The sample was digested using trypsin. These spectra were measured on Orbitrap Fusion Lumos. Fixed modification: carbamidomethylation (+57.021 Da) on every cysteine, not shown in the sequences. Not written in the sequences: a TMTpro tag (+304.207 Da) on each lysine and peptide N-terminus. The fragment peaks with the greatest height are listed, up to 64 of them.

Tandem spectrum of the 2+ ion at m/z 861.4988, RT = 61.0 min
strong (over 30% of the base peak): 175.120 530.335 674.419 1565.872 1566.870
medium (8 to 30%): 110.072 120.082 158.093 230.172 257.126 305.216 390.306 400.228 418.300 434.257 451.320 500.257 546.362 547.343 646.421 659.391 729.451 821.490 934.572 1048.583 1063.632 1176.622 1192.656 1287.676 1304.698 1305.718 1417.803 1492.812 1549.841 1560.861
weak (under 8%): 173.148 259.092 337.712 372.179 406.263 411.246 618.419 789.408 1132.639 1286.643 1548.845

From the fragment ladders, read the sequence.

Precursor at m/z 861.4988 and 2+, hence neutral mass 1720.983 Da.

y ions read from the C-terminal end; the starting point is water plus a proton (19.018):
y1 175.120: +156.102 = R
y(n) 530.335: +355.215 = an unassigned stretch
y(n) 1048.583: +518.248 = an unassigned stretch
y(n) 1176.622: +128.039 = Q
y(n) 1304.698: +128.076 = Q
Delta (MH+ - last y): 417.29 = L/I with the terminal +304.21

Starting from a proton (1.007), the b series reads from the N-terminus:
b1 418.300: +417.293 = L/I with the terminal +304.21
b2 546.362: +128.062 = Q
b3 674.419: +128.057 = Q
b4 821.490: +147.071 = F
b5 934.572: +113.082 = L/I
b6 1063.632: +129.060 = E
b7 1192.656: +129.024 = E

So far the sequence reads LQQFLEE<gap 355.215>R, with masses in place of the unread parts. Any L could be I.

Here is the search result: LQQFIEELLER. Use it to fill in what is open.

The gap of 355.215 is LLE, calculated 355.211.
The peptide's calculated mass is 1720.968 Da.

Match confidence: very high
Identified fragments: [(175.120, "y(1)+"), (530.335, "y(4)+"), (1048.583, "y(8)+"), (1176.622, "y(9)+"), (1304.698, "y(10)+"), (418.300, "b(1)+"), (546.362, "b(2)+"), (674.419, "b(3)+"), (821.490, "b(4)+"), (934.572, "b(5)+"), (1063.632, "b(6)+"), (1192.656, "b(7)+"), (1305.718, "b(8)+"), (158.093, "y(1)-NH3+"), (1287.676, "y(10)-NH3+"), (390.306, "a(1)+"), (646.421, "a(3)+"), (257.126, "internal QQ"), (259.092, "internal EE"), (372.179, "internal IEE"), (120.082, "F immonium"), (305.216, "whole tag")]